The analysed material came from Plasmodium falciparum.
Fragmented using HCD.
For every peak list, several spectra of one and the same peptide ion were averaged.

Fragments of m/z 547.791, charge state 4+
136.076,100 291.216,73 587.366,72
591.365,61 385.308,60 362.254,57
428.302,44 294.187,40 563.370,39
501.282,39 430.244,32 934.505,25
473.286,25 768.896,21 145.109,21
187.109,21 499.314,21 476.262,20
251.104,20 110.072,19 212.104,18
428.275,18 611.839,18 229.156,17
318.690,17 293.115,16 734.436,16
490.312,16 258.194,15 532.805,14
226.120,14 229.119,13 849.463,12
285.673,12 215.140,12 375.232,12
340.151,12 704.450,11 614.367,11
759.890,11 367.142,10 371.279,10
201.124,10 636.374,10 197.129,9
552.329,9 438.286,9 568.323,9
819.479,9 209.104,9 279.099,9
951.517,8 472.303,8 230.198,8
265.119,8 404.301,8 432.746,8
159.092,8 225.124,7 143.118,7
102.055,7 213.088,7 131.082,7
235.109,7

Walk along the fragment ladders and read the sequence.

The precursor appears at m/z 547.791 with charge 4+; its neutral mass is 2187.135 Da.

Reading the y ions from the C-terminus, with water plus a proton (19.018) as the start:
y1 291.216: +272.198 = K(+144.10)
y2 362.254: +71.038 = A
y3 490.312: +128.058 = Q
y4 587.366: +97.054 = P
y5 734.436: +147.070 = F
y6 849.463: +115.027 = D
Subtract the last y ion from the whole peptide (MH+): 1338.68 = a gap, not read here

b fragments, read from the N-terminus, starting with one proton (1.007):
b1 258.194: +257.187 = L/I with the terminal +144.10
b2 371.279: +113.085 = L/I
b3 428.302: +57.023 = G
b4 591.365: +163.063 = Y
b5 704.450: +113.085 = L/I
b6 819.479: +115.029 = D
b7 934.505: +115.026 = D

Joining the ladders at b 934.505 and y 849.463: 405.18 = a gap, not read here

Together the steps give (itraq4)-LLGYLDD(405.18 Da)DFPQAK(itraq4), with each open stretch written as its mass. L is written for L/I.

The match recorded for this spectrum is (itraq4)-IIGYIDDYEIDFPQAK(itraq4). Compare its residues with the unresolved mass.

YEI accounts for the 405.18 gap (calc. 405.190).
Its calculated mass is 2187.134 Da, and the precursor gives 2187.135.

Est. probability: 99%
Fragment matches:
y1 +K(itraq4): 291.216
y2 +A: 362.254
y3 +Q: 490.312
y4 +P: 587.366
y4++: 294.187
y5 +F: 734.436
y6 +D: 849.463
b1 +(itraq4)-I: 258.194
b2 +I: 371.279
b3 +G: 428.302
b4 +Y: 591.365
b5 +I: 704.450
b6 +D: 819.479
b7 +D: 934.505
y3-H2O: 472.303
y3-NH3: 473.286
y4-NH3++: 285.673
a1: 230.198
a4: 563.370
int(ID-CO): 201.124
int(PQ): 226.120
int(ID): 229.119
int(DY-CO): 251.104
int(YE-CO): 265.119
int(DY): 279.099
int(YE): 293.115
immonium E: 102.055
immonium Y: 136.076
intact tag: 145.109